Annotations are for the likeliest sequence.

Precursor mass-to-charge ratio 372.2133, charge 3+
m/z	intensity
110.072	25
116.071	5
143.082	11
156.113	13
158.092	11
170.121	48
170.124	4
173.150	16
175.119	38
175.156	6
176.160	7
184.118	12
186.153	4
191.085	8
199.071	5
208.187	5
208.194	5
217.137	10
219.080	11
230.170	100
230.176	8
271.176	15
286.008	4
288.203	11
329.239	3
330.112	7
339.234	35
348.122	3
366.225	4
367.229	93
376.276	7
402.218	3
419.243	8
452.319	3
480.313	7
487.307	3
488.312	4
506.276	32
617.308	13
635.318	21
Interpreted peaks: intact tag (230.17), b1 (367.23), y1 (175.12), a1 (339.23), y4 (506.28), imm H (110.07), y5 (635.32), y2-NH3 (271.18), y5-H2O (617.31), b1++ (184.12), y2 (288.20), y1-NH3 (158.09), internal SM (219.08), y3 (419.24), internal SM-CO (191.09), internal ESM-H2O (330.11), b2 (480.31), a2 (452.32), y3-NH3 (402.22), internal ESM (348.12)
Candidates:
1. [+229.1629]-HIESMIR (0.95)
Modified residues: a TMT 6/10/11-plex tag on the N-terminus | Monoisotopic mass: 1113.6168 Da | Explained intensity: 73% | Bond coverage: 6 of 6 | Neutral mass: 1113.618 Da

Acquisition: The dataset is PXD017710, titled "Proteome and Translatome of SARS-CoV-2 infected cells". Source organism: Homo sapiens. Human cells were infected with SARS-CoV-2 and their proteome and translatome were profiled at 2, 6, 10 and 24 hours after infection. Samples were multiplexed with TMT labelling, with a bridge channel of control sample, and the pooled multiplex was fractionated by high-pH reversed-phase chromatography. The sample: run type: fraction series; material: cells; fraction: 7. Digestion: trypsin. Fragmentation was carried out by HCD, with Q Exactive HF as the instrument.